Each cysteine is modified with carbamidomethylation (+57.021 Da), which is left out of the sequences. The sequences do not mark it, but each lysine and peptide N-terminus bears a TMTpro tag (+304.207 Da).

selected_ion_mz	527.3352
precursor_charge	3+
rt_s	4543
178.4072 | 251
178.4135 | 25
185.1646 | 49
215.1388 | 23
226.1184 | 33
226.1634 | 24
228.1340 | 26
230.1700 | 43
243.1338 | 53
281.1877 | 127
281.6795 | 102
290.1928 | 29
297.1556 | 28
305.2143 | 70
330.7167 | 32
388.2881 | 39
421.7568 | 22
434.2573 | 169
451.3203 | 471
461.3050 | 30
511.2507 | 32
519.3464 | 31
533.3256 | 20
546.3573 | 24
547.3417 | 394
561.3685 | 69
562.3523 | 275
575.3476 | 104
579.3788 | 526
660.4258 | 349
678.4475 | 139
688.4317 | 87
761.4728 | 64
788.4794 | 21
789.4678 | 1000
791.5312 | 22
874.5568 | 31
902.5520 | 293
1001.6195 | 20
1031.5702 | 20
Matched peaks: b4 (789.4678), y2 (579.3788), y1 (451.3203), b2 (547.3417), b3 (660.4258), b5 (902.5520), y2-17 (562.3523), b1 (434.2573), y3 (678.4475), y2-17^2 (281.6795), whole tag (305.2143), y2-18 (561.3685), a4 (761.4728), int(LE) (243.1338), a2 (519.3464), a5 (874.5568), y2^2 (290.1928), int(VQ) (228.1340), y1^2 (226.1634), int(LE-28) (215.1388), y4 (791.5312), b6 (1001.6195)
Putative peptide: EILELVQK [99%]
PTMs: only the fixed ones; Calculated mass: 1578.9842 Da; Precursor mass error: -0.3 ppm; Cleavages seen: 7 of 7; Protein match: E3 ubiquitin-protein ligase RNF149 (RNF149, Q8NC42); Location: 170-177; Neutral mass: 1578.984 Da; Order not fixed by the main ion series: none

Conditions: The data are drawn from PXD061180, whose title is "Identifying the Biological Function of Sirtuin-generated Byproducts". Organism: Homo sapiens. Conditions of this sample: strain: HCT116; material: cell lysate; extract: soluble fraction after 48-58 °C heat gradient; multiplexed treatments: water control, O-acetyl-ADP-ribose, ADP-ribose, nicotinamide, NAD, AMP (1 mM each). Cleavage enzyme: trypsin. The measurements used Orbitrap Fusion Lumos as the mass spectrometer and HCD for fragmentation.